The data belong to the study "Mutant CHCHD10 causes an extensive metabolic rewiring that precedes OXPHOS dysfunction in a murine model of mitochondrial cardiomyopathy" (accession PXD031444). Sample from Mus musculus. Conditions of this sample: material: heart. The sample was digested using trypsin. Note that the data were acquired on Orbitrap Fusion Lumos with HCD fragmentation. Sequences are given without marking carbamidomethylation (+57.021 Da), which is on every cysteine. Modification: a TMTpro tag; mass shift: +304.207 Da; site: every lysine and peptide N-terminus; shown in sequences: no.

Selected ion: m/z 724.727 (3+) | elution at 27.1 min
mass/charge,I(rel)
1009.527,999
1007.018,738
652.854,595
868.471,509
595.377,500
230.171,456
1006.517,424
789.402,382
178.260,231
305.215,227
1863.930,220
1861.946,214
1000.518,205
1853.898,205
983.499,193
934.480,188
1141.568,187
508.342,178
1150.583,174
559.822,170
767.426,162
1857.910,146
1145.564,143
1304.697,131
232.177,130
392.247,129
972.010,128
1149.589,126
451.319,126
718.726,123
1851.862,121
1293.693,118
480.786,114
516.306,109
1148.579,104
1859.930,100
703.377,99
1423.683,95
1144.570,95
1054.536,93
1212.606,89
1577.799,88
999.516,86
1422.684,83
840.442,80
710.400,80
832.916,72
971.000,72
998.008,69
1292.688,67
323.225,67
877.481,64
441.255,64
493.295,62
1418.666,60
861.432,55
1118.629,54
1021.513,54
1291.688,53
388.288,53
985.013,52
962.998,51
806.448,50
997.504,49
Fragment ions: 868.471 = y(6), 595.377 = y(3), 305.215 = cleaved tag, 934.480 = b(5), 508.342 = y(2), 1304.697 = b(9), 451.319 = y(1), 718.726 = prec-18(3+), 1577.799 = b(12), 861.432 = y(14)-18(2+)
Rank 1: QNQCVIISGESGSGK
Estimated probability: 90%
Mods: only the fixed ones
Molecular formula: C78[13C]14H156N22[15N]4O31S
Theoretical neutral mass: 2171.1502 Da
Cleavages seen: 5 of 14
Protein match: Unconventional myosin-XV (Myo15a, Q9QZZ4)
Neutral mass: 2171.159 Da
Order taken from the database: Q1-V5, I6-G9, E10-G12